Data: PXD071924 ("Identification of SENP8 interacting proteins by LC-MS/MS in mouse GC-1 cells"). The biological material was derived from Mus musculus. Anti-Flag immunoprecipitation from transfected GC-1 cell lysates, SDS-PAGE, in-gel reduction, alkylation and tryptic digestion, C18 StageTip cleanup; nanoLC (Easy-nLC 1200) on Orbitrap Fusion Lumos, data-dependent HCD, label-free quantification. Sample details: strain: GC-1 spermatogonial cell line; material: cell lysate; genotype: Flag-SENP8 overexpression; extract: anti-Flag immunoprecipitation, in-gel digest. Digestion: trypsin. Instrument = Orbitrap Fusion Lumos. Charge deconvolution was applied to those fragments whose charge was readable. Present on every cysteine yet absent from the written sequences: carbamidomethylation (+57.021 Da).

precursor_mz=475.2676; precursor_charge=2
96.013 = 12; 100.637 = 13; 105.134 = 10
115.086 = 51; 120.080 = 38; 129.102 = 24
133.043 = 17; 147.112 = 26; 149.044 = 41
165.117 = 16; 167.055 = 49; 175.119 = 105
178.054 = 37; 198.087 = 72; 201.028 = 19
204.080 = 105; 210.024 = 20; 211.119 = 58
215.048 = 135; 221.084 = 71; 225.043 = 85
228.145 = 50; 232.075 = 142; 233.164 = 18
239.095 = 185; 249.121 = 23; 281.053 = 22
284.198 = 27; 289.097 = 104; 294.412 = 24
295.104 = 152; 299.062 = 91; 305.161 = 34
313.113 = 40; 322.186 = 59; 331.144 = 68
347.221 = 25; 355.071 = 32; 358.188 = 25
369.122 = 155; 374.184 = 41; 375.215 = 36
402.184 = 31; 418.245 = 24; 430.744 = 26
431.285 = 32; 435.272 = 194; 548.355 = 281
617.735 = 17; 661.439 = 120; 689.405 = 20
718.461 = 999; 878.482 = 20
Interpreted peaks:
718.46 → y6+
548.36 → y4+
435.27 → y3+
232.08 → b2+
661.44 → y5+
204.08 → a2+
175.12 → y1+
289.10 → b3+
331.14 → int CGL
322.19 → y2+
374.18 → a4+
120.08 → imm F
305.16 → y2-NH3+
402.18 → b4+
284.20 → int GLI
418.25 → y3-NH3+
133.04 → imm C(cam)
Putative peptide: ACGLIIFR
ID confidence: 99%
Chemical formula: C43H72N12O10S | Monoisotopic mass: 948.5215 Da | Share of listed intensity explained: 58% | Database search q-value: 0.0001 | Protein match: Bis(5'-nucleosyl)-tetraphosphatase [asymmetrical] (Nudt2, P56380) | Residues: 5-12 | Neutral mass: 948.521 Da